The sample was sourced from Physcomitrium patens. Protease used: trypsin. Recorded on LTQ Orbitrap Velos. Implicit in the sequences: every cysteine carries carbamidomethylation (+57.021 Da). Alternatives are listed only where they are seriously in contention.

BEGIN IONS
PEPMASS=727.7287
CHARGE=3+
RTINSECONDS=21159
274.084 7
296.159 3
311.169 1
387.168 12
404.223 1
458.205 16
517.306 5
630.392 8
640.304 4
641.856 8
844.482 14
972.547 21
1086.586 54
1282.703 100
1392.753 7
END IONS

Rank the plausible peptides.
#1 (ac)-ACLALSLQPVNGADVLLQTR | almost certain

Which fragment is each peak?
{"y3": 404.22, "y4": 517.31, "y5": 630.39, "y7": 844.48, "y9": 972.55, "y10": 1086.59, "y12": 1282.70, "y12 2+": 641.86, "b2": 274.08, "b3": 387.17, "b4": 458.21, "y13-H2O": 1392.75, "b6-H2O": 640.30, "PVN internal": 311.17}

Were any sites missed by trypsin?
No site was missed.

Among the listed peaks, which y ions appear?
y3, y4, y5, y7, y9, y10 and y12.

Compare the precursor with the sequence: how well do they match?
The expected m/z is 727.7281, making the error +0.9 ppm.